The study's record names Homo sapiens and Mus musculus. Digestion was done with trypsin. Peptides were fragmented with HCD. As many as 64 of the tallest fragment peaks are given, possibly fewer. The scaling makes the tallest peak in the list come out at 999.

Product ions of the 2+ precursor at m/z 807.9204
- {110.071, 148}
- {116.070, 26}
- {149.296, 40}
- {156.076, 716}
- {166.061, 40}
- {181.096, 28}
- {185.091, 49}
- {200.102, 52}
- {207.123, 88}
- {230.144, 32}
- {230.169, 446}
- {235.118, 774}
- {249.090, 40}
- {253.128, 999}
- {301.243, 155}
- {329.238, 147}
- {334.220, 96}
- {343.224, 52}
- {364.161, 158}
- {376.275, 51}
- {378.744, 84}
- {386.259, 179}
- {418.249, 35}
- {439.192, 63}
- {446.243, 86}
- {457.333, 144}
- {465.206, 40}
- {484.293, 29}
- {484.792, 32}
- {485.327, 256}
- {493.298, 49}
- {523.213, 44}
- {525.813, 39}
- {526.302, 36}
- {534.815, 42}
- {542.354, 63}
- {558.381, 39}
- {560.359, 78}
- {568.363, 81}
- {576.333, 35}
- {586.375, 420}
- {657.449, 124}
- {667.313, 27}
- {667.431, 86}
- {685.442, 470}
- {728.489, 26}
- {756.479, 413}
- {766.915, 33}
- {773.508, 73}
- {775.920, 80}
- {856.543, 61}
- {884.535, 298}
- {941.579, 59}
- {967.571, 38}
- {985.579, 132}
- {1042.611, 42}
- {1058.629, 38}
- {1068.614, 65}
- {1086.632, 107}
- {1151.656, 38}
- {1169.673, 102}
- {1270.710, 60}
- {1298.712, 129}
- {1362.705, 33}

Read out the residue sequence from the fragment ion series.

From precursor m/z 807.9204 and charge 2+, the neutral mass comes to 1613.826 Da.

From a start of one proton (1.007), the b ions read from the N-terminal end:
b1 329.238: +328.231 = V with the terminal +229.16
b2 386.259: +57.021 = G
b3 485.327: +99.068 = V
b4 586.375: +101.048 = T
b5 685.442: +99.067 = V
b6 756.479: +71.037 = A
b7 884.535: +128.056 = Q
b8 985.579: +101.044 = T
b9 1086.632: +101.053 = T
b11 1362.705: +276.073 = a gap, perhaps E + M(+15.99)
From the last b ion to the whole peptide (MH+, less water): 234.12 = a gap, perhaps A + Y, or F + S, or H + P

Result: [TMT6plex]-VGVTVAQTT[276.073 Da][234.12 Da], incomplete where a mass is shown.

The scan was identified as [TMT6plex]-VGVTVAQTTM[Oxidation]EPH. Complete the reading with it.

- M[Oxidation]E: calculated 276.078, observed 276.073
- PH: calculated 234.112, observed 234.12
The whole peptide comes to 1613.829 Da, against 1613.826 measured.

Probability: 0.99
Peaks accounted for: 253.128 is y2 | 235.118 is y2-H2O | 156.076 is y1 | 685.442 is b5 | 230.169 is intact tag | 586.375 is b4 | 756.479 is b6 | 884.535 is b7 | 485.327 is b3 | 386.259 is b2 | 364.161 is y3-H2O | 301.243 is a1 | 110.071 is imm(H) | 329.238 is b1 | 457.333 is a3 | 985.579 is b8 | 1298.712 is b11-CH4SO | 657.449 is a5 | 1086.632 is b9 | 1169.673 is b10-CH4SO | 667.431 is b5-H2O | 568.363 is b4-H2O | 775.920 is p-CH4SO++ | 1068.614 is b9-H2O | 856.543 is a7 | 200.102 is internal AQ | 249.090 is internal TM[Oxidation] | 465.206 is y4-CH4SO | 558.381 is a4 | 967.571 is b8-H2O | 1362.705 is b11 | 728.489 is a6